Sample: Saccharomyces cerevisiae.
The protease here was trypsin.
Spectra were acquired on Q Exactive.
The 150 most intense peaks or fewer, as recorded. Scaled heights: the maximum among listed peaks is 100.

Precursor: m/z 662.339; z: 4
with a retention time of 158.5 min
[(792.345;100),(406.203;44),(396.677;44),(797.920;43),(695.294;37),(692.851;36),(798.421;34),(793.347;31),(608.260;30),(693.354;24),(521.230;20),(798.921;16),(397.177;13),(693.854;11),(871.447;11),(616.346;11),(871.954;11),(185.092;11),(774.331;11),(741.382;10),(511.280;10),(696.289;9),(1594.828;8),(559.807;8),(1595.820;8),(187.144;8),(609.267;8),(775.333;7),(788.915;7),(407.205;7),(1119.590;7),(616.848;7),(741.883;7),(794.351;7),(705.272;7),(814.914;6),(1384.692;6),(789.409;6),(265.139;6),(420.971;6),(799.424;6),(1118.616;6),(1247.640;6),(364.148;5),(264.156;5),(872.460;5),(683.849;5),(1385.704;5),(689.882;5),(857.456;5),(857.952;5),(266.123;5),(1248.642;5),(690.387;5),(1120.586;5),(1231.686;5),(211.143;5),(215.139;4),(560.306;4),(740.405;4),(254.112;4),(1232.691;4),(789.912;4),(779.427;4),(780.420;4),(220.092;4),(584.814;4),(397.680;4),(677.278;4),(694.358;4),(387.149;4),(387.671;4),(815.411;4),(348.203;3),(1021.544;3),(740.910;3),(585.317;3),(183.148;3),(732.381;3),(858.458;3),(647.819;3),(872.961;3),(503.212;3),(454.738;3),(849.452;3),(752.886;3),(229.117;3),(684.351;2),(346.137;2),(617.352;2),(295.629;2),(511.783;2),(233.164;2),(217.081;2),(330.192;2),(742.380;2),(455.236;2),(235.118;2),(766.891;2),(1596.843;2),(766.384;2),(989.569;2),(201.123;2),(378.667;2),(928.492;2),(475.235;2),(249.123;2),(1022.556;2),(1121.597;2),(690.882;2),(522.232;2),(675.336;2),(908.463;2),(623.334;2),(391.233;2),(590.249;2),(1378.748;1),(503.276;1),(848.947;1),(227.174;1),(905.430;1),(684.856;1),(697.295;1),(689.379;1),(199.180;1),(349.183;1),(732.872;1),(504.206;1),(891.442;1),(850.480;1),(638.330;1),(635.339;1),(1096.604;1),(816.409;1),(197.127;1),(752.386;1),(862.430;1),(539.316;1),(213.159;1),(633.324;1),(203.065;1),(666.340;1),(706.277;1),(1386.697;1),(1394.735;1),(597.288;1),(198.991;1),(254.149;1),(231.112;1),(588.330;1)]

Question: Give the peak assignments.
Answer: 792.345 [y8], 406.203 [y4], 396.677 [y8++], 797.920 [b13++], 695.294 [y7], 798.421 [b13++ M+1], 793.347 [y8 M+1], 608.260 [y6], 521.230 [y5], 798.921 [b13++ M+2], 397.177 [y8++ M+1], 871.447 [b14++], 616.346 [b10++], 871.954 [b14++ M+1], 185.092 [int(PS)], 774.331 [y8-H2O], 1594.828 [b13], 559.807 [b9++], 1595.820 [b13 M+1], 609.267 [y6 M+1], 775.333 [y8-H2O M+1], 788.915 [b13-H2O++], 407.205 [y4 M+1], 616.848 [b10++ M+1], 794.351 [y8 M+2], 789.409 [b13-H2O++ M+1], 799.424 [b13++ M+3], 1118.616 [b9], 364.148 [int(FTD)], 872.460 [b14++ M+2], 689.882 [b11++], 266.123 [int(HQ)], 690.387 [b11++ M+1], 1231.686 [b10], 211.143 [b2], 560.306 [b9++ M+1], 740.405 [b12++], 1232.691 [b10 M+1], 789.912 [b13-H2O++ M+2], 779.427 [b6], 397.680 [y8++ M+2], 677.278 [y7-H2O], 387.149 [int(PSSN(deam))], 387.671 [y8-H2O++], 348.203 [b3], 740.910 [b12++ M+1], 183.148 [a2], 872.961 [b14++ M+3], 346.137 [int(FTD-H2O)], 617.352 [b10++ M+2], 295.629 [y6-H2O++], 217.081 [int(TD)], 330.192 [b3-H2O], 235.118 [int(PH)], 989.569 [b8], 249.123 [int(FT)], 522.232 [y5 M+1], 675.336 [y18+++], 623.334 [b5], 590.249 [y6-H2O], 1378.748 [b11], 905.430 [y9], 349.183 [y3], 504.206 [y5-NH3], 203.065 [int(SN(deam))], 666.340 [int(PHQFR)], 231.112 [int(FT-H2O)]

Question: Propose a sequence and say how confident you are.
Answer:
- LPHQFRPIEIFTDFLPSSN(deam)GSSR (prob. 0.99)

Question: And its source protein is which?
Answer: Exosome complex component RRP42 (RRP42, Q12277), residues 27 to 49.

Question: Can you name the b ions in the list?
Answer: b2, b3, b5, b6, b8, b9, b10, b11, b12, b13 and b14.